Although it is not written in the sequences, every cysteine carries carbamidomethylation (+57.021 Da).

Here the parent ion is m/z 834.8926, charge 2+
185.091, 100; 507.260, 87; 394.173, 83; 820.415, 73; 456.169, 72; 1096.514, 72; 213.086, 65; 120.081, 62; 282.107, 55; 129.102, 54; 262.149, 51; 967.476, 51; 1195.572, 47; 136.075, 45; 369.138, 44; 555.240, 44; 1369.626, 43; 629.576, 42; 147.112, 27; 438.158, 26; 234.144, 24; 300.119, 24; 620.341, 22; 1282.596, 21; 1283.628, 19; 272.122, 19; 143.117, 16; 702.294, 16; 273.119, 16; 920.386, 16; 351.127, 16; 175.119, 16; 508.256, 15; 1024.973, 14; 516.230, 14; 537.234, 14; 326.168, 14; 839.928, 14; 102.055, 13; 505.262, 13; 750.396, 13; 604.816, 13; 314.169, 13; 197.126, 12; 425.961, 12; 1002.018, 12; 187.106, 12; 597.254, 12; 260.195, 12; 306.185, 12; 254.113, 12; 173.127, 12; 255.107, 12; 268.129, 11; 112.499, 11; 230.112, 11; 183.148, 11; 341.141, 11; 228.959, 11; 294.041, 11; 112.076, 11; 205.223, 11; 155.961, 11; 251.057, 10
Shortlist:
* DPSSSVEFAEILCSK | 99%
Chemical formula: C71H113N17O27S; Calculated mass: 1667.7713 Da; Precursor error: -0.4 ppm; Explained intensity: 60%; Bond coverage: 11 of 14; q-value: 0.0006; Protein: Sacsin/Nov domain-containing protein (DDB_G0268848, Q55EK6); Taxon: Dictyostelium discoideum; Neutral mass: 1667.771 Da; Order not fixed by the main ion series: D1-P2, S4-V6
Matched peaks:
185.091 a2
507.260 y4
394.173 y3
820.415 y7
456.169 b5-H2O
1096.514 y9
213.086 b2
120.081 immonium F
282.107 b3-H2O
129.102 y1-H2O
967.476 y8
369.138 b4-H2O
555.240 b6-H2O
147.112 y1
234.144 y2
300.119 b3
620.341 y5
272.122 a3
702.294 b7
920.386 b9
102.055 immonium E
314.169 int. AEI
187.106 int. SV

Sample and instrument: Species listed for the study: Dictyostelium discoideum and Salmonella enterica subsp. enterica serovar Typhimurium str. 14028S. Experimental condition: fraction: gel slice 2. The proteins were cleaved with trypsin. Spectra from Q Exactive, fragmentation method HCD.